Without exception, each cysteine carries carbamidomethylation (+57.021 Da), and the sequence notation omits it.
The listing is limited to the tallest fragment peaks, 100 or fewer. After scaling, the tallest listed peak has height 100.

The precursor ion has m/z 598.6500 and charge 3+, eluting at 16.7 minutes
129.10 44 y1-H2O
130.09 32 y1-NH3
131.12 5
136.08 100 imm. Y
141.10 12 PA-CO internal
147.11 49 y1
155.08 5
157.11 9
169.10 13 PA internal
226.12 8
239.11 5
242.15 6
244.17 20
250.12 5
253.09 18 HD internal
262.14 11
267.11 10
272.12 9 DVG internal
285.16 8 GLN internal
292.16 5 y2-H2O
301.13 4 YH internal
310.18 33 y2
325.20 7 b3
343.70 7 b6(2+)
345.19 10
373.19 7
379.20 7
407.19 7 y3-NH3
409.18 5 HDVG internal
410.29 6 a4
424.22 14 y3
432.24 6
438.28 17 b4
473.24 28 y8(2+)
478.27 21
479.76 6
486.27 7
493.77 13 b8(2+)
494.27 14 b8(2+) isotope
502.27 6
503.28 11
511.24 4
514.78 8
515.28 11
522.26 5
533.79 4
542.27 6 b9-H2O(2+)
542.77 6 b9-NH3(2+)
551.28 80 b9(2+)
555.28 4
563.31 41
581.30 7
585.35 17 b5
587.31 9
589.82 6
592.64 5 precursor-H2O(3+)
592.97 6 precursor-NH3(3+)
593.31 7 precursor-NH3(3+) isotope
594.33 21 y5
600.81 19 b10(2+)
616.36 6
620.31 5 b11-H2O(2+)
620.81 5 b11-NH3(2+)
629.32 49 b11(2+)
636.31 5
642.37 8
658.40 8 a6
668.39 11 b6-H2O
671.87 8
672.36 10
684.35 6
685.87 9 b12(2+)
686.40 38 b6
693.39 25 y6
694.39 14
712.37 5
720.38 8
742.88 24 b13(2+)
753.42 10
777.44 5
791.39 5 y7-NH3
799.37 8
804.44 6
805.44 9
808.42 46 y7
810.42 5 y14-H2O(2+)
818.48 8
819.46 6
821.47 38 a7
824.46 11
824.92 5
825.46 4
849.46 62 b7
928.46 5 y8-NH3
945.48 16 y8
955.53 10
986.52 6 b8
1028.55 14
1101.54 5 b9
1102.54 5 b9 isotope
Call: RPAIFTYHDVGLNYK (confidence 99%)
Elemental formula: C84H124N22O22
Calculated monoisotopic mass: 1792.9261 Da
Share of listed intensity explained: 69%
Measured neutral mass: 1792.928 Da
Stretches of unproven order: R1-A3

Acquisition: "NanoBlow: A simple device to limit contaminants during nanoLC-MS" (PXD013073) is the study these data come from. Organism: Mus musculus. Sample details: material: brain tryptic digest; dose: 500 ng peptide injected. Digestion: trypsin. Fragmentation: HCD; instrument: Q Exactive.